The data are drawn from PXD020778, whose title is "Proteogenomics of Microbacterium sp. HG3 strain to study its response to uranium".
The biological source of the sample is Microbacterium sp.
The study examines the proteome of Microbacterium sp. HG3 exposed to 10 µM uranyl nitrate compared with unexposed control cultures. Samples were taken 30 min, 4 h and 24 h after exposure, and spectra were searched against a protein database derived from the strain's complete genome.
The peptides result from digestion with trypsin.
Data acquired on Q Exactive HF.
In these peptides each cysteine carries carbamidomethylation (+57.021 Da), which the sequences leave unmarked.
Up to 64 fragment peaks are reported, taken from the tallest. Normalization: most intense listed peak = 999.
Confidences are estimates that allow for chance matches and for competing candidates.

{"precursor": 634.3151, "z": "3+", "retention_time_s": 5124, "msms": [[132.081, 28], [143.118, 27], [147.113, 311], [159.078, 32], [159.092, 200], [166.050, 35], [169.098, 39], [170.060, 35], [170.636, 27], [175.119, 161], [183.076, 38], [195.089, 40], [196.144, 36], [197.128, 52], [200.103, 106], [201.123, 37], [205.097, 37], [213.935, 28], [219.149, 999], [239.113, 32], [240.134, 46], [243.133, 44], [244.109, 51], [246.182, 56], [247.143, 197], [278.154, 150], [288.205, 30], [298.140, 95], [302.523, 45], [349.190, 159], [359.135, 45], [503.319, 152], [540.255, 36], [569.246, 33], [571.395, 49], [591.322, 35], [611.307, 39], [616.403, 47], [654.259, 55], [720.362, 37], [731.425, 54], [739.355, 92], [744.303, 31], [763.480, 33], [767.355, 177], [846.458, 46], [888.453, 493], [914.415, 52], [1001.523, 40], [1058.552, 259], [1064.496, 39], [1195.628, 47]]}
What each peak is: {"y1+": 147.113, "y2+": 278.154, "y3+": 349.190, "y5+": 591.322, "y6+": 720.362, "y8+": 888.453, "y9+": 1001.523, "y10+": 1058.552, "y11+": 1195.628, "b2+": 247.143, "a2+": 219.149, "internal PA": 169.098, "internal HG": 195.089, "internal FG": 205.097, "internal TH": 239.113, "internal EL": 243.133, "internal GW": 244.109, "internal PAE": 298.140, "internal GWD": 359.135, "internal PAELEA": 611.307, "W immonium": 159.092}
Peptide candidates:
* VFGWDTHGLPAELEAMK [99%]
Modified residues: none
Calculated monoisotopic mass: 1899.9189 Da
Mass error: +2.4 ppm
Matched intensity: 66%
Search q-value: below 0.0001
Measured neutral mass: 1899.923 Da